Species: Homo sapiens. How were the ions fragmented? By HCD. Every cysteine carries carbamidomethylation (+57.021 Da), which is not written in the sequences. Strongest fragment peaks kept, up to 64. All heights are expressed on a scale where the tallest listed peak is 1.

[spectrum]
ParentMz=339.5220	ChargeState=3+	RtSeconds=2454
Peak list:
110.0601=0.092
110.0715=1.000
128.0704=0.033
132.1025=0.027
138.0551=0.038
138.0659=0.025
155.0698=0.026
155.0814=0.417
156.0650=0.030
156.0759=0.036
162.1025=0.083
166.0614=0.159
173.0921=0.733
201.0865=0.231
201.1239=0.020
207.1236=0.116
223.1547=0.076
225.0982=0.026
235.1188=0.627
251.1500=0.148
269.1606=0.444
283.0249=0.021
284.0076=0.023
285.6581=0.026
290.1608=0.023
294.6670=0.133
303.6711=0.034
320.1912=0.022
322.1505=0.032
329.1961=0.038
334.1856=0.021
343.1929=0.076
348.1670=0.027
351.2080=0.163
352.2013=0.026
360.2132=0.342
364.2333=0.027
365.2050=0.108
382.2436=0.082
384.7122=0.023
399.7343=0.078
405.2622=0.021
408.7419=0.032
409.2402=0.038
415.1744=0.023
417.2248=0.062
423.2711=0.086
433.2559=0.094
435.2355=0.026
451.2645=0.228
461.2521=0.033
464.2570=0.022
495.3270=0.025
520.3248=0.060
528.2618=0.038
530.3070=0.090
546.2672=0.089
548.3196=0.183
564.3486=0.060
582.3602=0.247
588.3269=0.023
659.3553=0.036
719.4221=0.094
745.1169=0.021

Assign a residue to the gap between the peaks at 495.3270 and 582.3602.
The gap equals 87.0332 and corresponds to serine (S), which has a residue mass of 87.0320.

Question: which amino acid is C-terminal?
The residue is leucine or isoleucine (L/I).

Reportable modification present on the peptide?
None to report.

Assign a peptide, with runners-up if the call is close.
AEPHSLLHL, 99%

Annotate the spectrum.
| m/z | ion |
|---|---|
| 110.07 | immonium H |
| 132.10 | y1 |
| 173.09 | a2 |
| 201.09 | b2 |
| 201.12 | int SL |
| 207.12 | int PH-CO |
| 225.10 | int HS |
| 235.12 | int PH |
| 251.15 | y2-H2O |
| 269.16 | y2 |
| 322.15 | int PHS |
| 351.21 | y6-H2O 2+ |
| 360.21 | y6 2+ |
| 364.23 | y3-H2O |
| 382.24 | y3 |
| 399.73 | y7-H2O 2+ |
| 408.74 | y7 2+ |
| 435.24 | int PHSL |
| 451.26 | int HSLL |
| 464.26 | y8-H2O 2+ |
| 495.33 | y4 |
| 548.32 | int PHSLL |
| 564.35 | y5-H2O |
| 582.36 | y5 |
| 719.42 | y6 |